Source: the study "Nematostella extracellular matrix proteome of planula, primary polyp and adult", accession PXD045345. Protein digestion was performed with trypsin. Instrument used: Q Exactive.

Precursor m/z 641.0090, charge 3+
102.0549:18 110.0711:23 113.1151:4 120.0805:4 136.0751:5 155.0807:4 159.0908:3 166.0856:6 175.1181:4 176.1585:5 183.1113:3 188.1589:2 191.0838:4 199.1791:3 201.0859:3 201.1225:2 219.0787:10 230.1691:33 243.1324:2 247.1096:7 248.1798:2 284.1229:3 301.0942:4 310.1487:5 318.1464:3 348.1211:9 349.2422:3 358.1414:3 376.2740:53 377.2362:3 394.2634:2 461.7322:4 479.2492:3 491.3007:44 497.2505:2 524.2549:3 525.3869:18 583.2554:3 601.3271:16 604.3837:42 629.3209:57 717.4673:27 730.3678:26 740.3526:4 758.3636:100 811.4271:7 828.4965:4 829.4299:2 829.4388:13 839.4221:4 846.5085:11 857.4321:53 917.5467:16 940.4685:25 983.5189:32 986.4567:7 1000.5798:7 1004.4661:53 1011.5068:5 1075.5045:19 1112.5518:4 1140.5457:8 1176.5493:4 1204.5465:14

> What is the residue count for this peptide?
Residue count: 12.

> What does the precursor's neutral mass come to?
(m/z − 1.00728) × 3 = 1920.005 Da.

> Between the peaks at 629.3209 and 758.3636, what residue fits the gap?
Taking the difference yields 129.0427, in agreement with glutamate (E), residue mass 129.0426.

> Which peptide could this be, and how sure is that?
(tmt)-FDHEVM(ox)AELLDK(tmt)
Estimated probability: 99%

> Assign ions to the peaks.
102.0549 imm. E, 110.0711 imm. H, 120.0805 imm. F, 191.0838 int(M(ox)A-CO), 201.0859 int(AE), 219.0787 int(M(ox)A), 230.1691 tag ion, 243.1324 int(EL), 247.1096 int(VM(ox)), 318.1464 int(VM(ox)A), 348.1211 int(M(ox)AE), 349.2422 a1, 376.2740 y1, 377.2362 b1, 491.3007 y2, 601.3271 a3, 604.3837 y3, 629.3209 b3, 717.4673 y4, 730.3678 a4, 740.3526 b4-H2O, 758.3636 b4, 828.4965 y5-H2O, 829.4388 a5, 839.4221 b5-H2O, 846.5085 y5, 857.4321 b5, 917.5467 y6, 940.4685 b6-CH4SO, 986.4567 b6-H2O, 1000.5798 y7-CH4SO, 1004.4661 b6, 1011.5068 b7-CH4SO, 1075.5045 b7, 1140.5457 b8-CH4SO, 1176.5493 a8, 1204.5465 b8

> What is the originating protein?
Maestro heat-like repeat-containing protein family member 1 (NEMVEDRAFT_v1g89449, A7RPZ1), residues 21 to 32.

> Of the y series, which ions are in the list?
y1, y2, y3, y4, y5 and y6.